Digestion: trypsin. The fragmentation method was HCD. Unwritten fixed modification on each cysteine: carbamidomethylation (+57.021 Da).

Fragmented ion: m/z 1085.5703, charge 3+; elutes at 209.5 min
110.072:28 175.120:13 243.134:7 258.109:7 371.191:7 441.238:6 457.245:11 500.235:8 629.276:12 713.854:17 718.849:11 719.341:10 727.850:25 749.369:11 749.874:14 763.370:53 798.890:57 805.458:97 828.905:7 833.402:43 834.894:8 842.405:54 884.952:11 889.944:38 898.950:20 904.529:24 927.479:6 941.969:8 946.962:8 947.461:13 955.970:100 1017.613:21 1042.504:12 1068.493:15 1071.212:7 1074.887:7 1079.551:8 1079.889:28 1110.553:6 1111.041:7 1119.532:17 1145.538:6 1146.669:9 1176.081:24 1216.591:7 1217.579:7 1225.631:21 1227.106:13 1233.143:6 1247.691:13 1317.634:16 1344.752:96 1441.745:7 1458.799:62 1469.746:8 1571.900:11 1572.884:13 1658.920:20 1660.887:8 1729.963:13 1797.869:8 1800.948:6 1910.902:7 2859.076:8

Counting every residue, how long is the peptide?
Peptide length = 30 residues.

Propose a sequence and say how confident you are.
VTNNMQRPGFATHAASINPTELVPYGLSLR
Probability: 99%

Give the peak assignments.
175.120 y1+ | 805.458 y7+ | 904.529 y8+ | 1017.613 y9+ | 1146.669 y10+ | 1247.691 y11+ | 1344.752 y12+ | 1458.799 y13+ | 1571.900 y14+ | 1658.920 y15+ | 1729.963 y16+ | 1145.538 b10+ | 1216.591 b11+ | 1317.634 b12+ | 727.850 b13++ | 763.370 b14++ | 798.890 b15++ | 842.405 b16++ | 898.950 b17++ | 1910.902 b18+ | 955.970 b18++ | 1119.532 b21++ | 1176.081 b22++ | 1225.631 b23++ | 1441.745 y13-NH3+ | 718.849 b13-H2O++ | 719.341 b13-NH3++ | 833.402 b16-H2O++ | 889.944 b17-H2O++ | 946.962 b18-H2O++ | 947.461 b18-NH3++ | 1110.553 b21-H2O++ | 1111.041 b21-NH3++ | 1079.551 precursor-H2O+++ | 1079.889 precursor-NH3+++ | 243.134 int. EL | 441.238 int. PTEL | 110.072 imm. H